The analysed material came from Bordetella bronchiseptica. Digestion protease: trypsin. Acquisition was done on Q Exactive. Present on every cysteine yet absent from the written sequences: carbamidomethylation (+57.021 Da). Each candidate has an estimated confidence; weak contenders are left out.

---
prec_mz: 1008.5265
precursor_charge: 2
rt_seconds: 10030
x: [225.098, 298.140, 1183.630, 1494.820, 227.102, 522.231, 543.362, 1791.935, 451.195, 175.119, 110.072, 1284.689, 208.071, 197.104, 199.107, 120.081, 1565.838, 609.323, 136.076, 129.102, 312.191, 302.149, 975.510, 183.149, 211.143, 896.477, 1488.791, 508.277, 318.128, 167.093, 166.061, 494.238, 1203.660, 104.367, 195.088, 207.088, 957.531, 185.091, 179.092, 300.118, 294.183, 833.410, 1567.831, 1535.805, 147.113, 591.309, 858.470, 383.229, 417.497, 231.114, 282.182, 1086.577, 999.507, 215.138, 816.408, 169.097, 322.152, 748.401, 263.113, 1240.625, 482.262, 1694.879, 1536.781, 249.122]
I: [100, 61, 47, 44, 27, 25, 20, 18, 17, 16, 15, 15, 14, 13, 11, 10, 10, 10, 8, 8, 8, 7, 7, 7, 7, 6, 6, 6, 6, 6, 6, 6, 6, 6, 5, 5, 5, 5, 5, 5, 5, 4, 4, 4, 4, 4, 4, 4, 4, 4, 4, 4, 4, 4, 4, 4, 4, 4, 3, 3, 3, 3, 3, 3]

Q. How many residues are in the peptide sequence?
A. 19 residues long.

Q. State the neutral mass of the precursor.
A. Take the m/z, subtract 1.00728, multiply what remains by 2, and you get 2015.038 Da.

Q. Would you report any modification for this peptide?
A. Negative.

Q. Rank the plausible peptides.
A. SHPEAPITPEVEADLAIAR [confident, 99%]

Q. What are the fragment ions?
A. 175.119 = y1 | 543.362 = y5 | 858.470 = y8 | 957.531 = y9 | 1086.577 = y10 | 1183.630 = y11 | 1284.689 = y12 | 1494.820 = y14 | 1565.838 = y15 | 1694.879 = y16 | 1791.935 = y17 | 896.477 = y17++ | 225.098 = b2 | 322.152 = b3 | 451.195 = b4 | 522.231 = b5 | 833.410 = b8 | 207.088 = b2-H2O | 197.104 = a2 | 494.238 = a5 | 999.507 = parent-H2O++ | 169.097 = internal AP | 183.149 = internal PI-CO | 199.107 = internal TP | 211.143 = internal PI | 215.138 = internal IT | 227.102 = internal PE | 282.182 = internal API | 294.183 = internal PIT-H2O | 298.140 = internal PEA | 312.191 = internal PIT | 383.229 = internal APIT | 508.277 = internal PEAPI | 609.323 = internal PEAPIT | 110.072 = Imm-H

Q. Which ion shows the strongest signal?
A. mz=225.098; ion=b2; description=the first 2 residues (SH), charge 1+

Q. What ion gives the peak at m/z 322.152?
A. The ion observed at m/z 322.152 is b3. It represents the first 3 residues (SHP), charge 1+.